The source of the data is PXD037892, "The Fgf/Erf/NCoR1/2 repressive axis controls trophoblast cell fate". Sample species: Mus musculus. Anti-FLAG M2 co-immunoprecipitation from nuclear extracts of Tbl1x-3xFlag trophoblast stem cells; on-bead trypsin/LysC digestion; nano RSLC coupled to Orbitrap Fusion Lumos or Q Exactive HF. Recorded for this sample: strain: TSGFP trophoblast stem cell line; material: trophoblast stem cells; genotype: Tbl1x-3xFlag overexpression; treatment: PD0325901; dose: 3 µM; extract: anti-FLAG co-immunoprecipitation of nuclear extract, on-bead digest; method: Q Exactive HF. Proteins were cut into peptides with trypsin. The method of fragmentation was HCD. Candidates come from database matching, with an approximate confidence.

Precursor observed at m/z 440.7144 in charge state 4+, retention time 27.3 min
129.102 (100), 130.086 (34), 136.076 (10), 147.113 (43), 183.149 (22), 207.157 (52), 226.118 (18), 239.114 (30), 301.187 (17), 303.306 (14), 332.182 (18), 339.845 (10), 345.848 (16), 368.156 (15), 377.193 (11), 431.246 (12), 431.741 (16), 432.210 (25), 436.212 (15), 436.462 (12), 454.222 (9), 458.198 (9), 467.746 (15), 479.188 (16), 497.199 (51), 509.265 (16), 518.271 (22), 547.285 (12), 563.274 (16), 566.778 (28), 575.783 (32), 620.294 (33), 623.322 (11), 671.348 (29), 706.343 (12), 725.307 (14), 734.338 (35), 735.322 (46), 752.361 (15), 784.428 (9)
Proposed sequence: HTEELDTHLRDEHK
Match confidence: 0.99
Other candidates: none
Mass error: -0.0 ppm
Residues the ladder does not order: H1-T2, H8-H13
Identified fragments: {"129.102": "y1-H2O+", "497.199": "b4+", "147.113": "y1+", "130.086": "y1-NH3+", "575.783": "y9++", "239.114": "b2+", "566.778": "y9-H2O++", "518.271": "y8++", "479.188": "b4-H2O+", "345.848": "y8+++", "509.265": "y8-H2O++", "467.746": "y7++", "752.361": "y12-H2O++", "436.212": "precursor-H2O++++", "368.156": "b3+", "725.307": "b6+", "436.462": "precursor-NH3++++", "623.322": "y10-H2O++"}